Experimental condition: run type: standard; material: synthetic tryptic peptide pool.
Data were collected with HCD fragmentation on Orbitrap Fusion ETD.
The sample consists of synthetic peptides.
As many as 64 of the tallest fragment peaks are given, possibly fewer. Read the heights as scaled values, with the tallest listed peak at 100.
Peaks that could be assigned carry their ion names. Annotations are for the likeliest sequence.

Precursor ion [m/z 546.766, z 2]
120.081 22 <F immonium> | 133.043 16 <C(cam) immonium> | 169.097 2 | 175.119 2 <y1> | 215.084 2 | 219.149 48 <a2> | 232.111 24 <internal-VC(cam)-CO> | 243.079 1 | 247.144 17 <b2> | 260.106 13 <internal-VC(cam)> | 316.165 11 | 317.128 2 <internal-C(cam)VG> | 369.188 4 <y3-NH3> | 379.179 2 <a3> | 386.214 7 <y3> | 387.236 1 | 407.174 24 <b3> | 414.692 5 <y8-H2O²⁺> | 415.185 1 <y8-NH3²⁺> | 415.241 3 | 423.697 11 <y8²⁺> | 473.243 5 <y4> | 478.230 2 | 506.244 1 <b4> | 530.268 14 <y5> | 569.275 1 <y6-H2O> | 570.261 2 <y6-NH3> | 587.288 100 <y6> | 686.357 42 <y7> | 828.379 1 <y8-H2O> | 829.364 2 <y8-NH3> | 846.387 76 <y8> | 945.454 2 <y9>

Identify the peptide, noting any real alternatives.
FVC(cam)VGGSPNR [99%]

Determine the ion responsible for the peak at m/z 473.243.
At m/z 473.243: y4, corresponding to the last 4 residues (SPNR), charge 1+.

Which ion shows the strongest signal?
The peak at m/z 587.288 belongs to y6, i.e. the last 6 residues (GGSPNR), charge 1+.

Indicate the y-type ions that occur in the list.
y1, y3, y4, y5, y6, y7, y8 and y9.